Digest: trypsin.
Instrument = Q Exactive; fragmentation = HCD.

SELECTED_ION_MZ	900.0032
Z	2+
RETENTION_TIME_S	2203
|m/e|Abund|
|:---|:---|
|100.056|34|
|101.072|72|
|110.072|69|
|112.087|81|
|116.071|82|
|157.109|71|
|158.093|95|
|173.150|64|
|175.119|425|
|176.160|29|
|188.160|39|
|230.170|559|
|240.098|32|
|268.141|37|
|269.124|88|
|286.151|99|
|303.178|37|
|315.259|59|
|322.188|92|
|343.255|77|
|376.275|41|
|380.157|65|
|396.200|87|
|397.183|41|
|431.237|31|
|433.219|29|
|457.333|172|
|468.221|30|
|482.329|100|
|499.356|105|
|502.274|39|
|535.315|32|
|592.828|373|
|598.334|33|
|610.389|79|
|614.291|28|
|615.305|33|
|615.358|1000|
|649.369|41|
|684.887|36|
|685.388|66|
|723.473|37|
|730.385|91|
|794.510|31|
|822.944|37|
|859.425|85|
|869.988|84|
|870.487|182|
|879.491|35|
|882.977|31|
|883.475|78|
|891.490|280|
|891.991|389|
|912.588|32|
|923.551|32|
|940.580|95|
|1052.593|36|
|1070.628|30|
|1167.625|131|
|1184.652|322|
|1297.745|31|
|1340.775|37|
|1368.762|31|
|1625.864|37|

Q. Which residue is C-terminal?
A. It is arginine (R).

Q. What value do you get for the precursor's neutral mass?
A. The calculation (m/z − 1.00728) × 2 returns 1797.992 Da.

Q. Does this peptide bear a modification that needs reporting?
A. Yes, this peptide has a TMT 6/10/11-plex tag on the N-terminus.

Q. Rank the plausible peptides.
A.
#1 (+229.16)-LRQLAEEDLAQQR	99%

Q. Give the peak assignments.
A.
y5 615.358
tag ion 230.170
y1 175.119
precursor-NH3++ M+1 891.991
b8++ 592.828
b8 1184.652
precursor-NH3++ 891.490
b8-NH3 1167.625
b2 499.356
b2-NH3 482.329
y2-NH3 286.151
b6 940.580
y1-NH3 158.093
y6 730.385
y7 859.425
R-NH3 immonium 112.087
b3-NH3 610.389
b1 343.255
Q immonium 101.072
y1-H2O 157.109
a1 315.259
b9++ 649.369
y4 502.274
b4-NH3 723.473
y2 303.178
a10 1340.775
b10++ 684.887
b7-NH3 1052.593
y5-NH3 598.334
b6-NH3 923.551
a6 912.588
b7++ 535.315
b9 1297.745
y3 431.237
b5-NH3 794.510
b10 1368.762

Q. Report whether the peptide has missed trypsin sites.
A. Yes: after R2 (1 in all).

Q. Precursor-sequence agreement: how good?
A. With a calculated m/z of 900.0023, the error comes to +1.0 ppm.